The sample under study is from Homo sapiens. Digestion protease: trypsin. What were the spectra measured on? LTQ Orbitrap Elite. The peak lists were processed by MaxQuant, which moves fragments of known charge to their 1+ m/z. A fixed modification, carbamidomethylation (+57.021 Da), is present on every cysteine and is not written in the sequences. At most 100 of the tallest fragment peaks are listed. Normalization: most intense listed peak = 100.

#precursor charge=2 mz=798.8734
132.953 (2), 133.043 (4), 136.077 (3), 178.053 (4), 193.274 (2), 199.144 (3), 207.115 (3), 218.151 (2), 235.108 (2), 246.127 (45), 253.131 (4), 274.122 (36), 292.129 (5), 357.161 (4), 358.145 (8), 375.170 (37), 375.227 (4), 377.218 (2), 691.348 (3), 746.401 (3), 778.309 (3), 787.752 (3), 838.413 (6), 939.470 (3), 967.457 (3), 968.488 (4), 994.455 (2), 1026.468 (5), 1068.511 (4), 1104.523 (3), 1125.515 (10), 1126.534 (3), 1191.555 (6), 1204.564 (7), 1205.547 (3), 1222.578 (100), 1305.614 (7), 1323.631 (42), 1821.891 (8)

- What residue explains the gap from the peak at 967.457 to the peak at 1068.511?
  That is a gap of 101.054, so it matches threonine (T) (residue mass 101.048).

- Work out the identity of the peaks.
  [(133.043, "a1"), (218.151, "y2"), (246.127, "a2"), (274.122, "b2"), (357.161, "b3-18"), (375.170, "b3"), (691.348, "y6"), (838.413, "y7"), (967.457, "y8"), (1068.511, "y9"), (1125.515, "y10"), (1204.564, "y11-18"), (1205.547, "y11-17"), (1222.578, "y11"), (1305.614, "y12-18"), (1323.631, "y12")]

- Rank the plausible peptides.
  #1 CITPGTEFMDNLAK (99%)

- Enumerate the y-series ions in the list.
  y2, y6, y7, y8, y9, y10, y11 and y12.

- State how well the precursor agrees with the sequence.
  Taking 798.8735 as the calculated m/z, the error equals -0.1 ppm.